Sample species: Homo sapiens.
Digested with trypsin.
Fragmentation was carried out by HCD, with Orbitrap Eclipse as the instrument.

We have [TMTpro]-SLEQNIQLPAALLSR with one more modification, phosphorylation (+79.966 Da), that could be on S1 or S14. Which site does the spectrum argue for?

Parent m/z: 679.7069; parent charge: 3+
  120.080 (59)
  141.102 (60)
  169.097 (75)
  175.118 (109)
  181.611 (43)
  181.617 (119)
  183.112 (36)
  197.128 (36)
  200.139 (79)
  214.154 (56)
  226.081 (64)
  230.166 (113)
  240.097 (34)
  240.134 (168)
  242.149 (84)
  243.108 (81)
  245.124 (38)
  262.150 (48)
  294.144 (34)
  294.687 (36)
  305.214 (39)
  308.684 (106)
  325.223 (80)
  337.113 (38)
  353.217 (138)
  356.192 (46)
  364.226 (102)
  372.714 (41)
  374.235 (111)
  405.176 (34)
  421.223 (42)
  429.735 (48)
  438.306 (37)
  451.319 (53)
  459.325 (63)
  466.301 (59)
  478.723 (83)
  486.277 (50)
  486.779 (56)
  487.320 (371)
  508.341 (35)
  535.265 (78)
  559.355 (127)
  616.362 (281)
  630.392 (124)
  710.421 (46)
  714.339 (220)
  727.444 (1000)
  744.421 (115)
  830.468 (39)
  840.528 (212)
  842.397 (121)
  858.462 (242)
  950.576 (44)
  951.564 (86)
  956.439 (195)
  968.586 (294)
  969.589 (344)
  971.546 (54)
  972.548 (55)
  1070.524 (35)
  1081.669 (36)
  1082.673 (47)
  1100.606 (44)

Answer: S1 ([TMTpro]-S[Phospho]LEQNIQLPAALLSR). The site that agrees with b3 at 714.339, y7 at 727.444 and y9 at 968.586 is S1 and not S14.

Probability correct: 99%
Ions assigned:
m/z 141.10: internal-PA-CO
m/z 169.10: internal-PA
m/z 175.12: y1
m/z 214.15: internal-IQ-CO
m/z 240.13: internal-PAA
m/z 242.15: internal-IQ
m/z 243.11: internal-QN
m/z 245.12: y2-NH3
m/z 262.15: y2
m/z 305.21: whole tag
m/z 353.22: internal-LPAA
m/z 356.19: internal-QNI
m/z 364.23: y7(2+)
m/z 466.30: internal-PAALL
m/z 487.32: b2-H3PO4
m/z 559.36: y5
m/z 616.36: b3-H3PO4
m/z 630.39: y6
m/z 710.42: y7-NH3
m/z 714.34: b3
m/z 727.44: y7
m/z 744.42: b4-H3PO4
m/z 840.53: y8
m/z 842.40: b4
m/z 858.46: b5-H3PO4
m/z 950.58: y9-H2O
m/z 951.56: y9-NH3
m/z 956.44: b5
m/z 968.59: y9
m/z 969.59: y9 isotope
m/z 971.55: b6-H3PO4
m/z 972.55: b6-H3PO4 isotope
m/z 1081.67: y10
m/z 1082.67: y10 isotope